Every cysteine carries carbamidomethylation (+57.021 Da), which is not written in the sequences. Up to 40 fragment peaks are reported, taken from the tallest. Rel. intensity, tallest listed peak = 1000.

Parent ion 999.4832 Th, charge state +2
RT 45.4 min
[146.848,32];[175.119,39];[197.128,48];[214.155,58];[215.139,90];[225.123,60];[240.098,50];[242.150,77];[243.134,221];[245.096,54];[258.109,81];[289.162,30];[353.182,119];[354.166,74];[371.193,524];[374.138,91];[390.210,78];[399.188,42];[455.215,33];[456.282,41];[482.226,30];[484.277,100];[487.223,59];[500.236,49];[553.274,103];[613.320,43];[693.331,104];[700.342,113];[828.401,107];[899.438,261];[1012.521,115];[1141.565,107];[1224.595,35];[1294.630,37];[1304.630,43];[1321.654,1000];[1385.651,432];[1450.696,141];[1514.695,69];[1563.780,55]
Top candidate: LEQLEPM[+15.9949]EIAQFYTNR
Match confidence: 99%
Mass error: -2.3 ppm
Cleavages seen: 13 of 15
From protein: Cysteine--tRNA ligase (cysS, A0A2D3LIE1)
Protein's organism: Prevotella intermedia
Neutral mass: 1996.952 Da
Stretches of unproven order: L1-E2, P6-M7
Peak labels:
  1321.65 y11-CH4SO
  371.19 b3
  1385.65 y11
  899.44 y7
  243.13 b2
  1450.70 y12-CH4SO
  353.18 b3-H2O
  1012.52 y8
  700.34 y5
  828.40 y6
  1141.57 y9
  693.33 y11++
  553.27 y4
  484.28 b4
  374.14 int EPM[+15.9949]
  215.14 a2
  258.11 int EQ
  390.21 y3
  242.15 int QL
  354.17 b3-NH3
  1514.70 y12
  225.12 b2-H2O
  487.22 int LEPM[+15.9949]
  214.16 int QL-CO
  1563.78 y13-CH4SO
  245.10 int PM[+15.9949]
  240.10 int EQ-H2O
  500.24 int EQLE
  613.32 b5
  456.28 a4
  175.12 y1
  1224.60 y10-CH4SO
  289.16 y2

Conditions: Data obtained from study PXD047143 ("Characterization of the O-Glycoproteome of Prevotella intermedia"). The biological material was derived from Prevotella intermedia ATCC 25611 = DSM 20706. Conditions of this sample: strain: ATCC 25611. Digested with trypsin. Instrument: Orbitrap Fusion Lumos, HCD.